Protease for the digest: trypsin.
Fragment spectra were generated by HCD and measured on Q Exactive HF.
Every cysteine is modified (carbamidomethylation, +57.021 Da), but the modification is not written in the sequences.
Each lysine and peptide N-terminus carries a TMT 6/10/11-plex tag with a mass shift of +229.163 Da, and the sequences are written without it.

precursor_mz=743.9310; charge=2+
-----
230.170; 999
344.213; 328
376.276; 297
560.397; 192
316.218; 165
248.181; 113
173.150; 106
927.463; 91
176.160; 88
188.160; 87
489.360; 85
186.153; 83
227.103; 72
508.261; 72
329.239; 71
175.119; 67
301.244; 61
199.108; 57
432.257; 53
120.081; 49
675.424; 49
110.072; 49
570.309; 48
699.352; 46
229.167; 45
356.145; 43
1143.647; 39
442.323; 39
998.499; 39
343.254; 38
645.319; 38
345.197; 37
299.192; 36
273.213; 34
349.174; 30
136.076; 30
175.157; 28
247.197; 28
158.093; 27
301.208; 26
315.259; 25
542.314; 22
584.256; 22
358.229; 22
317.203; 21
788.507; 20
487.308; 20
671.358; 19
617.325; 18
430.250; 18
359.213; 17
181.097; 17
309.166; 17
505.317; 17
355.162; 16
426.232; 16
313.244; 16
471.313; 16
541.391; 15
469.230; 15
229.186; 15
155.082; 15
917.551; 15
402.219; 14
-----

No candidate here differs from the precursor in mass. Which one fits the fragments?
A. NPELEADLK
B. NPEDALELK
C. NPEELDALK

Best fit: C
Matches among the b and y ions: 8 for A, 7 for B and 12 for C.

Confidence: 0.99
Peak labels: {"whole tag": 230.170, "a1": 316.218, "b1": 344.213, "int PEE": 356.145, "y1": 376.276, "int PEEL": 469.230, "y2": 489.360, "a3": 542.314, "y3": 560.397, "b3": 570.309, "int PEELD": 584.256, "a4": 671.358, "y4": 675.424, "b4": 699.352, "y5": 788.507, "y6": 917.551, "b6": 927.463, "b7": 998.499, "y8": 1143.647}